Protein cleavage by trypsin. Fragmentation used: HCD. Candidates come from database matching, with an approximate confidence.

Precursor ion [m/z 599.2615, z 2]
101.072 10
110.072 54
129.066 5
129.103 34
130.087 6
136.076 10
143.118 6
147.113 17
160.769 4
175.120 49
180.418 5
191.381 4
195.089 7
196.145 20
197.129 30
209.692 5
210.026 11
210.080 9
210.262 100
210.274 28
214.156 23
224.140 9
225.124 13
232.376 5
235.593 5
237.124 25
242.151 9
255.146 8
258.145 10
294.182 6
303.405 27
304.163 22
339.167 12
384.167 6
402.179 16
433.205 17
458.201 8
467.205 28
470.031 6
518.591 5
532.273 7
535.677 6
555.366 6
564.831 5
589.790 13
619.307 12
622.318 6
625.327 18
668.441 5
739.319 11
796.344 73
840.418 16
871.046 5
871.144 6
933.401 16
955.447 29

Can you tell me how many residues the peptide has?
Residue count: 9.

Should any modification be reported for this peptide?
Yes. The peptide carries the following: carbamidomethylation on C7.

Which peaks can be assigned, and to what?
175.12 y1 +R, 304.16 y2 +E, 739.32 y5 +FQC[Carbamidomethyl], 796.34 y6 +G, 933.40 y7 +H, 467.21 y7++, 402.18 b3 +TYH, 458.20 y7-H2O++, 384.17 b3-H2O, 237.12 a2, 101.07 Q immonium, 110.07 H immonium, 136.08 Y immonium

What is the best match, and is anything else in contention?
TYHGFQC[Carbamidomethyl]ER
Match probability: 99%

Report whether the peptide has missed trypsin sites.
Missed cleavages: none.

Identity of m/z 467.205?
m/z 467.205 is y7++: the last 7 residues (HGFQCER), charge 2+.

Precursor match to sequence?
Theoretical m/z 599.2589; mass error +4.3 ppm.